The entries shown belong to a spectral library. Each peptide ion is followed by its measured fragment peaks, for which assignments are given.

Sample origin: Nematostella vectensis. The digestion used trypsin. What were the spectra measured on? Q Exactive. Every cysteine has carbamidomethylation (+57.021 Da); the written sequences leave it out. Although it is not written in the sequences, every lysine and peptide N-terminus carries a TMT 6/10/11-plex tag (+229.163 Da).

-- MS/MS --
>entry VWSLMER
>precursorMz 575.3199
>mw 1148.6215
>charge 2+
101.071(0.02)
102.055(0.09) [immonium E]
104.053(0.16) [immonium M]
110.071(0.37)
112.087(0.12) [immonium R-17]
115.087(0.05)
116.071(0.12)
120.081(0.15)
132.070(0.02)
136.075(0.10)
154.061(0.04)
158.092(0.13) [y1-17]
158.136(0.03)
167.093(0.02)
175.119(0.81) [y1]
176.159(0.11)
188.159(0.11)
201.123(0.04)
229.167(0.02)
230.170(0.79) [intact tag]
232.140(0.05)
239.112(0.05)
248.180(0.12)
252.097(0.02)
256.107(0.03)
261.090(0.06)
269.124(0.09)
287.135(0.07) [y2-17]
299.109(0.09)
301.243(0.23) [a1]
315.259(0.02)
329.238(0.26) [b1]
343.253(0.03)
369.191(0.04)
376.275(0.14)
400.165(0.04)
418.175(0.05) [y3-17]
435.201(0.02) [y3]
451.258(0.03)
475.343(0.02)
476.254(0.62)
487.320(0.02) [a2]
515.316(0.11) [b2]
548.284(0.05) [y4]
566.311(0.05) [p-18^2]
584.338(0.07) [b3-18]
602.349(0.32) [b3]
622.409(0.03)
635.317(0.08) [y5]
687.439(0.08) [a4]
689.361(0.04)
697.424(0.08) [b4-18]
715.432(0.34) [b4]
804.368(0.03) [y6-17]
818.476(0.02) [a5]
821.396(0.30) [y6]
846.472(0.17) [b5]
918.502(0.02)
920.463(0.12)
947.518(0.04) [a6]
974.476(0.12)
975.519(0.08) [b6]
991.500(0.29)
992.498(1.00)
Estimated probability: 0.99